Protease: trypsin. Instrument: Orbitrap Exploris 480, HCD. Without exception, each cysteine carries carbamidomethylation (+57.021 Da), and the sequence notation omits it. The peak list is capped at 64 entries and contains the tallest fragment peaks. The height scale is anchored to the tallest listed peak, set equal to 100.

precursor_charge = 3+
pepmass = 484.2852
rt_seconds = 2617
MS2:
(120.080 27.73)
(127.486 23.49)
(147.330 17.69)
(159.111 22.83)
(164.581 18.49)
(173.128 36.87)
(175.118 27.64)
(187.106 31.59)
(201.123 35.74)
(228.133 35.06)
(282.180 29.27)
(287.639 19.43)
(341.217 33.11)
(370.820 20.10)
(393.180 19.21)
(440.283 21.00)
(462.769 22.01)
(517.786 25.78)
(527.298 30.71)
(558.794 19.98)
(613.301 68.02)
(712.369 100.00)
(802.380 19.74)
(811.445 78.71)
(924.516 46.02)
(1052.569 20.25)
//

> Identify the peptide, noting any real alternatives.
ISVVQLVVSVHDR - 0.99

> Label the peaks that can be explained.
159.111 internal-SV-CO; 173.128 a2; 175.118 y1; 187.106 internal-SV; 201.123 b2; 228.133 internal-VQ; 282.180 b3-H2O; 341.217 internal-VQL; 440.283 internal-VVQL; 462.769 y8²⁺; 517.786 y9-H2O²⁺; 613.301 y5; 712.369 y6; 811.445 y7; 924.516 y8; 1052.569 y9